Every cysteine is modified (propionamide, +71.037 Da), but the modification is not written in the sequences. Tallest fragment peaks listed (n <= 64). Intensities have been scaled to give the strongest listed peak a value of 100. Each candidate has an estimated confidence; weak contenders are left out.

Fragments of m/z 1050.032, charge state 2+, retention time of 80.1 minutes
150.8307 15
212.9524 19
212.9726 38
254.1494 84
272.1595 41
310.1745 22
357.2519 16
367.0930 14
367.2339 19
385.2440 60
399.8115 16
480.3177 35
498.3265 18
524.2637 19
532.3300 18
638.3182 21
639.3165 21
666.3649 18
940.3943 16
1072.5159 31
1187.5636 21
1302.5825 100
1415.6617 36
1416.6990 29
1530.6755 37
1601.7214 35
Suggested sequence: ATVLLADIN(+0.98)DFSTVNDVYK (very strong)
Calculated mass: 2098.0470 Da | Matched intensity: 72% | Backbone bonds with an ion: 11 of 18 | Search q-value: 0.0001 | Protein: 2-iminobutanoate/2-iminopropanoate deaminase (RIDA, Q3T114) | Protein positions: 79-97 | Species: Bos taurus | Neutral mass: 2098.049 Da
Annotated peaks:
* 254.1494 = b3-H2O
* 272.1595 = b3
* 310.1745 = y2
* 367.2339 = b4-H2O
* 385.2440 = b4
* 480.3177 = b5-H2O
* 498.3265 = b5
* 524.2637 = y4
* 638.3182 = y5
* 1072.5159 = y9
* 1187.5636 = y10
* 1302.5825 = y11
* 1415.6617 = y12
* 1530.6755 = y13
* 1601.7214 = y14

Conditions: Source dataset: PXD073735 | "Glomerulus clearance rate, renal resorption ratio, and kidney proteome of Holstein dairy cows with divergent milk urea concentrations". The material is from Bos taurus. Sample details: strain: German Holstein; material: kidney cortex and medulla; medium: total mixed ration, 15% crude protein. Proteins were cut into peptides with trypsin. Data were collected on Q Exactive HF.